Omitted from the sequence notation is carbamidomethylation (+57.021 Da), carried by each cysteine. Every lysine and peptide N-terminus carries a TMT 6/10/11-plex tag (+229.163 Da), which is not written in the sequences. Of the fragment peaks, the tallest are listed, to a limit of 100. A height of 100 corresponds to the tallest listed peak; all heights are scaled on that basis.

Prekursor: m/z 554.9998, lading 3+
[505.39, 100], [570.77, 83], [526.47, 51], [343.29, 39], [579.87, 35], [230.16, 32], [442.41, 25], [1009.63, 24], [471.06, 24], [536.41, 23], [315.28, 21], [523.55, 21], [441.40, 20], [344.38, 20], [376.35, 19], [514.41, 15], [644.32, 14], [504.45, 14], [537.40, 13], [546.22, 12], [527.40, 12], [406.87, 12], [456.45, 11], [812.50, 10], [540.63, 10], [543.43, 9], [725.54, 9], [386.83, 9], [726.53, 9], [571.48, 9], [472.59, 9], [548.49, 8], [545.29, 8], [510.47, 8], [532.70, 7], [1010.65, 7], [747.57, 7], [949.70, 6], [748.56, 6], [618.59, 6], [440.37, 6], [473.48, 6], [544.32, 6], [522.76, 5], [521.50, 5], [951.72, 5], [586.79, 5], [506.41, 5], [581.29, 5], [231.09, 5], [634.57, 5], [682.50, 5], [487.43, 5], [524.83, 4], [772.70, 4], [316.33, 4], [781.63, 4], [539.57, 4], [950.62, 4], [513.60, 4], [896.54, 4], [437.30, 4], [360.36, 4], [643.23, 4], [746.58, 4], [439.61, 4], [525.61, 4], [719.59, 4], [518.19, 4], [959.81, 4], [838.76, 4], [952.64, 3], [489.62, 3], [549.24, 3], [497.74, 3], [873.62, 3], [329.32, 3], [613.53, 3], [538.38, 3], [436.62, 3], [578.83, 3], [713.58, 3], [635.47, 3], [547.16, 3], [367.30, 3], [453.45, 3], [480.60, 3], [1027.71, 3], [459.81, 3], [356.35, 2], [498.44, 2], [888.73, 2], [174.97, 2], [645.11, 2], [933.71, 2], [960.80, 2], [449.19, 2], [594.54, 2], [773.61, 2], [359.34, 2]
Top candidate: NPTALFATIEK
Probability correct: 99%
Runners-up: none found
Calculated monoisotopic mass: 1661.9758 Da
Precursor mass error: +1.1 ppm
Cleavages seen: 7 of 10
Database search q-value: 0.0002
Protein: DUF4330 domain-containing protein (Synpcc7942_1932, Q31LV7)
Organism: Synechococcus elongatus
Measured neutral mass: 1661.978 Da
Residues whose order the peaks leave open: N1-P2, T3-A4, L5-F6
Fragment ions: {"y1": 376.35, "y5-H2O²⁺": 386.83, "b2": 441.40, "y2": 505.39, "y2 M+1": 506.41, "a3 or b8-H2O²⁺": 514.41, "b8²⁺": 523.55, "b9-H2O²⁺": 570.77, "b9²⁺": 579.87, "b4": 613.53, "y3": 618.59, "b10²⁺": 644.32, "y4": 719.59, "b6": 873.62}

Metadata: The sample was obtained from Synechococcus elongatus PCC 7942 = FACHB-805. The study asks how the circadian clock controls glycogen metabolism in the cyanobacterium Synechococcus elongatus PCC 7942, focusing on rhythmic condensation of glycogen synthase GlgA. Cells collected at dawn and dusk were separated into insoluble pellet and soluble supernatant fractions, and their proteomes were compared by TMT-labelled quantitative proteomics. Recorded for this sample: strain: PCC 7942; time: dusk; extract: insoluble pellet fraction. The peptides come from proteins digested with trypsin. Mass spectrometer Orbitrap Fusion Lumos, fragmentation CID. Fragment m/z values are accurate only to about 0.5.